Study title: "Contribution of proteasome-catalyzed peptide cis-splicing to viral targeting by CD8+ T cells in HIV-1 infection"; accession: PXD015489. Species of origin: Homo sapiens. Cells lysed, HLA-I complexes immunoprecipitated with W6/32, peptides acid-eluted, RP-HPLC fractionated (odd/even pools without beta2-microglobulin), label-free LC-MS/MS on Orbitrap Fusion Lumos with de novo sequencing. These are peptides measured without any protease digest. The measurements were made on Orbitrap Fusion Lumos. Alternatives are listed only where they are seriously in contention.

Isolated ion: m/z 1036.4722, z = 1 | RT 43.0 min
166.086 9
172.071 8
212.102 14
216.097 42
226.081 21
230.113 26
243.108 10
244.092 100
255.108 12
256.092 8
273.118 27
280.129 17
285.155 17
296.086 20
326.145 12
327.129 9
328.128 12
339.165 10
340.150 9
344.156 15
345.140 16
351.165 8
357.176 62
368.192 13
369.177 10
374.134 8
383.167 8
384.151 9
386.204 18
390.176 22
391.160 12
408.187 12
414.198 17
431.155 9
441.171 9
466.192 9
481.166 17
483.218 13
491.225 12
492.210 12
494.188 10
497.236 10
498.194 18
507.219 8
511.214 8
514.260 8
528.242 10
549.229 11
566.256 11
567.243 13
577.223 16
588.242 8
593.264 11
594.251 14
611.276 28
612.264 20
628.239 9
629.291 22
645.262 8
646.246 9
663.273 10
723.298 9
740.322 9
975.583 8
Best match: NELGNTQNF (99%)
Mods: none
Calculated monoisotopic mass: 1035.4621 Da
Precursor mass error: +2.7 ppm
Share of listed intensity explained: 52%
Source protein: Pre-rRNA-processing protein TSR1 homolog (TSR1, Q2NL82)
Residues: 114-122
Taxon: Homo sapiens
Neutral mass: 1035.465 Da
Order not fixed by the main ion series: N1-E2
Annotation: b_2 = 244.092 | b_3 = 357.176 | a_2 = 216.097 | b_6-H2O = 611.276 | int(GNT) = 273.118 | y_3-H2O = 390.176 | b_6 = 629.291 | b_6-NH3 = 612.264 | a_4 = 386.204 | y_2 = 280.129 | int(LGN) = 285.155 | b_4 = 414.198 | int(NTQ) = 344.156 | y_4-NH3 = 492.210 | y_4-H2O = 491.225 | int(NTQ-H2O) = 326.145 | y_3 = 408.187 | int(GNT-H2O) = 255.108 | b_5 = 528.242 | y_6-NH3 = 663.273 | y_1 = 166.086 | b_7-NH3 = 740.322 | b_5-NH3 = 511.214